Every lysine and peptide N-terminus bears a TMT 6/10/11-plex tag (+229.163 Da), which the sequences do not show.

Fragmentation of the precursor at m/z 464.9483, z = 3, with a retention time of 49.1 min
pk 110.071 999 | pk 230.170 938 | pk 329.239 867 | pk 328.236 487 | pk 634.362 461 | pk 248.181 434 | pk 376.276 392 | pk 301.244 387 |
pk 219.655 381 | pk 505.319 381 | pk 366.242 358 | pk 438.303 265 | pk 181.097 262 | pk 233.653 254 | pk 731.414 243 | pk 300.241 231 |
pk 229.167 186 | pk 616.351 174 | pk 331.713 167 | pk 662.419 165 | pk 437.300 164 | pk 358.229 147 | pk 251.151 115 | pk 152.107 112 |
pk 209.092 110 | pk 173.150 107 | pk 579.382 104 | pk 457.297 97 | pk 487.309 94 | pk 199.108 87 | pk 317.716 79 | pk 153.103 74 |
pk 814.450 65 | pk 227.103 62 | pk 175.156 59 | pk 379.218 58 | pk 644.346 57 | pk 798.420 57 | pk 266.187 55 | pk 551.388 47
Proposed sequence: VHLT[Dehydrated]PEEK (90%)
Precursor error: +3.7 ppm
Matched intensity: 69%
Backbone bonds with an ion: 7 of 7
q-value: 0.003
Observed mass: 1391.823 Da
Residues the ladder does not order: none
Peak annotations:
110.071  immonium H
230.170  whole tag
329.239  b(1)
634.362  y(3)
376.276  y(1)
301.244  a(1)
505.319  y(2)
438.303  a(2)
181.097  internal T[Dehydrated]P
233.653  b(2)(2+)
731.414  y(4)
616.351  y(3)-18
331.713  b(4)(2+)
662.419  b(4)
251.151  internal HL
209.092  internal PE-18
579.382  b(3)
487.309  y(2)-18
199.108  internal PE-28
153.103  internal T[Dehydrated]P-28
814.450  y(5)
227.103  internal PE
551.388  a(3)

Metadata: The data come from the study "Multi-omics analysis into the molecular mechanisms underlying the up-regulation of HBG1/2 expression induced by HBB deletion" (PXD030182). Taxonomy: Homo sapiens. Conditions of this sample: strain: HUDEP2; material: cells; mixed conditions: wild type and HBB knockout. Protease used: trypsin. MS2 spectra: HCD, acquired on LTQ Orbitrap.